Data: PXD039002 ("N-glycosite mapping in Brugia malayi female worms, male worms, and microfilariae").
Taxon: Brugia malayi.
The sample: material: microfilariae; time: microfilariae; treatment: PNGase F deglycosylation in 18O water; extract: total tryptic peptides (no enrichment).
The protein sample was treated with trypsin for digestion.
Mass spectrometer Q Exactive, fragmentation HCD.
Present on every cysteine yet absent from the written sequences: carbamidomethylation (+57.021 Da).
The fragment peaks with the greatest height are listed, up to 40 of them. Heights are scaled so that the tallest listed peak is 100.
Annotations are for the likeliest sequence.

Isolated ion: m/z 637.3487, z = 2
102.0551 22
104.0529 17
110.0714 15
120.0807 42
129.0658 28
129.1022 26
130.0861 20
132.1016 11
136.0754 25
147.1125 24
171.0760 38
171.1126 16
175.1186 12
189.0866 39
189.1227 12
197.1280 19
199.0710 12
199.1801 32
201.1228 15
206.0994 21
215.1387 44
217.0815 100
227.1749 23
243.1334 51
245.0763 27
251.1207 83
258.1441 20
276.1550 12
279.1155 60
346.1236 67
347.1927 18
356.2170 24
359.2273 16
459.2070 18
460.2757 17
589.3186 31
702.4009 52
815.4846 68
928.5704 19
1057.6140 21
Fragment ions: y1 +K (147.1125) | y2 +E (276.1550) | y3 +A (347.1927) | y4 +L (460.2757) | y5 +E (589.3186) | y6 +I (702.4009) | y7 +L (815.4846) | y8 +I (928.5704) | y9 +E (1057.6140) | b2 +TD (217.0815) | b3 +E (346.1236) | b4 +I (459.2070) | y1-H2O (129.1022) | y1-NH3 (130.0861) | y2-H2O (258.1441) | b2-H2O (199.0710) | a2 (189.0866) | internal-IL-CO (199.1801) | internal-EI-CO (215.1387) | internal-IL (227.1749) | internal-EI (243.1334) | internal-DE (245.0763) | internal-EIL (356.2170) | E immonium (102.0551)
Possible peptides: {"TDEILIELAEK": "99%"}
PTMs: none | Calculated mass: 1272.6813 Da | Explained intensity: 65% | Cleavages seen: 9 of 10 | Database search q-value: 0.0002 | Species: Brugia malayi | Stretches of unproven order: T1-D2